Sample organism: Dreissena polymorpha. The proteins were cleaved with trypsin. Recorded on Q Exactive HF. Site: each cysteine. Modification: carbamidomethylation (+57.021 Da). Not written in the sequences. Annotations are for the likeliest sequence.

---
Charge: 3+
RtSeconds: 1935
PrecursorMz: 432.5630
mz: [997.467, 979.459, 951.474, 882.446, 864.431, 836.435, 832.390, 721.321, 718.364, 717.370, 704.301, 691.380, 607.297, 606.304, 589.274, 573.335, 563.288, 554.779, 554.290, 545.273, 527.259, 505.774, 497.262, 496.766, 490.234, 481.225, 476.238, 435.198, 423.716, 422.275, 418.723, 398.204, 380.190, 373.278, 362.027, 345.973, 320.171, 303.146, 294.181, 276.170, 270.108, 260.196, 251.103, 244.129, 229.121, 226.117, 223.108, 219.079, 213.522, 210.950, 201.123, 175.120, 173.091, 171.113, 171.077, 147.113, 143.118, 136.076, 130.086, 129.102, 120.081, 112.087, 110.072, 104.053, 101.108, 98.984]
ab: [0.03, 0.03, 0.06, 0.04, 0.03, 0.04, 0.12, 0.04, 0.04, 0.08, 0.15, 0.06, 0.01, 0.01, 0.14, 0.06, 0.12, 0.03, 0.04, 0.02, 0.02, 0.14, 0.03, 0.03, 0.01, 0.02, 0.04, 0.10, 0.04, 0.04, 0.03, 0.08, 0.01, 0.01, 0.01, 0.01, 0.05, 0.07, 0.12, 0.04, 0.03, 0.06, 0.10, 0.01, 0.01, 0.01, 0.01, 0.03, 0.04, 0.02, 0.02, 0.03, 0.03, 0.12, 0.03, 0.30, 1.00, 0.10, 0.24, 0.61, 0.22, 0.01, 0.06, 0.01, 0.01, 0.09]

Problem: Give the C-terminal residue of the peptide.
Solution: Residue: lysine (K).

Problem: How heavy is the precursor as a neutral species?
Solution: The calculation (m/z − 1.00728) × 3 returns 1294.667 Da.

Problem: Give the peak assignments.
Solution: {"143.118": "a2", "129.102": "y1-H2O", "147.113": "y1", "130.086": "y1-NH3", "120.081": "imm(F)", "505.774": "y8²⁺", "563.288": "y9²⁺", "294.181": "y2", "171.113": "b2", "136.076": "imm(Y)", "435.198": "DYR internal", "398.204": "PGDK internal", "691.380": "y6", "320.171": "YR internal", "422.275": "y3", "276.170": "y2-H2O", "270.108": "PGD internal", "554.779": "y9-NH3²⁺", "497.262": "y8-NH3²⁺", "496.766": "y8-H2O²⁺", "545.273": "PGDKF internal", "101.108": "imm(K)", "380.190": "b7²⁺", "244.129": "DK internal", "112.087": "imm(R-NH3)"}

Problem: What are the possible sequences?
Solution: GLDYRPGDKFK
Confidence in the match: 99%